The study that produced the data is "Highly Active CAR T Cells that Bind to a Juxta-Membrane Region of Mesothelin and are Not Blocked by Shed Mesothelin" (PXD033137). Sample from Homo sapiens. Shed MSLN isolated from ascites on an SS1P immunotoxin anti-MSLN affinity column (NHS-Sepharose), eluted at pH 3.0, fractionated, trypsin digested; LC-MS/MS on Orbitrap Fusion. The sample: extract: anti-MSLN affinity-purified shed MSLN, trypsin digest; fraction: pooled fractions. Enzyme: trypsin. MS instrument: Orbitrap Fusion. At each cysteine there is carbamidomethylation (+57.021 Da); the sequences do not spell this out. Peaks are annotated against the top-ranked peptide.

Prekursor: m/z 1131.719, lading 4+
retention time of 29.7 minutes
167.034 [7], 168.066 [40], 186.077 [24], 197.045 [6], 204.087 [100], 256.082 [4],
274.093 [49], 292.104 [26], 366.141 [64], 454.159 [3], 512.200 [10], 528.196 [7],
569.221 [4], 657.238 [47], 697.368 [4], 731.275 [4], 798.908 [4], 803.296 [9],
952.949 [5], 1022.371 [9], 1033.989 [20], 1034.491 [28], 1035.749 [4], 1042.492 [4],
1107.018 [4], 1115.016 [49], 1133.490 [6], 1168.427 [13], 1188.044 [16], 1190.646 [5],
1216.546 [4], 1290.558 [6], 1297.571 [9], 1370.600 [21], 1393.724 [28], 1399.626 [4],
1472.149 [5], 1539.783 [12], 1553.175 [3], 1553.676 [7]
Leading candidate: not identified
Measured neutral mass: 4522.847 Da